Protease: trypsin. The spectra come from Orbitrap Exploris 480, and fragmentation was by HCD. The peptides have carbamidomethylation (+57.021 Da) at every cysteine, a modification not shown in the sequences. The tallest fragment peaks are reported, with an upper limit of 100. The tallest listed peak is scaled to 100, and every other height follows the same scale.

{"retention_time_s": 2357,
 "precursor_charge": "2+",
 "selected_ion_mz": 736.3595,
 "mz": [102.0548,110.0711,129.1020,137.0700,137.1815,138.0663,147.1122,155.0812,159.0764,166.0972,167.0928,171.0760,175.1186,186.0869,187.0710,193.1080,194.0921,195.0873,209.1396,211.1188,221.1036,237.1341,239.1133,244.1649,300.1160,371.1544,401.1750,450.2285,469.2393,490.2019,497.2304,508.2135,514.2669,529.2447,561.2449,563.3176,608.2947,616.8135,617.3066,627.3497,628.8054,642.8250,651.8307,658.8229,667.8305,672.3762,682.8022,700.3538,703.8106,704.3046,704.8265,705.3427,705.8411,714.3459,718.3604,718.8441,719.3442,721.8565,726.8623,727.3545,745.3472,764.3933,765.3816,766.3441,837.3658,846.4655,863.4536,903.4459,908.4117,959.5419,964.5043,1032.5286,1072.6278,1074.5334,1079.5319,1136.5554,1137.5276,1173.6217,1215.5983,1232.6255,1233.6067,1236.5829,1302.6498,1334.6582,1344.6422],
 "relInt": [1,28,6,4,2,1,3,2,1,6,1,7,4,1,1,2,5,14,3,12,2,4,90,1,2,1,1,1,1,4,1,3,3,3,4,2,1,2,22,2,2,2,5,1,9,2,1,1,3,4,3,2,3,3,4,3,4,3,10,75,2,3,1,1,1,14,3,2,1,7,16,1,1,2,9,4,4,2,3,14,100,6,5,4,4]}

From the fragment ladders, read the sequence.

The neutral mass calculated from the precursor m/z 736.3595 and charge 2+ is 1470.704 Da.

y ions in order from the C-terminus, measured from water plus a proton (19.018):
y1 175.1186: +156.1008 = R
y? 450.2285: +275.1099 = possibly F + Q, or M(+15.99) + Q
y? 563.3176: +113.0891 = L/I
y? 764.3933: +201.0757 = possibly N + S
y? 863.4536: +99.0603 = V
y? 964.5043: +101.0507 = T
y? 1079.5319: +115.0276 = tentatively D
y? 1136.5554: +57.0235 = G
y? 1233.6067: +97.0513 = P
y? 1334.6582: +101.0515 = T
Taking the last y ion from MH+ leaves 137.05 = H

We read the b series from the N-terminus, starting from a proton (1.007):
b2 239.1133: +238.1060 = possibly H + T
b? 508.2135: +269.1002 = residues left unassigned

Putting the steps together: HTPG[115.0276]TV[201.0757]L[275.1099]R. This is not a full sequence. Each L may be isoleucine.

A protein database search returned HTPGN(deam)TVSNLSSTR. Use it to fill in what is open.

- N(deam): calculated 115.027, observed 115.0276
- SN: calculated 201.075, observed 201.0757
- SST: calculated 275.112, observed 275.1099
Peptide mass: 1470.706 Da (calculated).

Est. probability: 99%
Fragment matches:
| m/z | ion |
|---|---|
| 1233.6067 | y12 |
| 239.1133 | b2 |
| 727.3545 | precursor-H2O²⁺ |
| 110.0711 | immonium H |
| 617.3066 | y12²⁺ |
| 964.5043 | y9 |
| 211.1188 | a2 |
| 667.8305 | y13²⁺ |
| 1079.5319 | y10 |
| 1136.5554 | y11 |
| 175.1186 | y1 |
| 1334.6582 | y13 |
| 490.2019 | b5-H2O |
| 764.3933 | y7 |
| 863.4536 | y8 |
| 1215.5983 | y12-H2O |
| 508.2135 | b5 |
| 221.1036 | b2-H2O |
| 155.0812 | int PG |
| 563.3176 | y5 |
| 450.2285 | y4 |
| 608.2947 | y12-H2O²⁺ |
| 658.8229 | y13-H2O²⁺ |
| 371.1544 | int TPGN(deam) |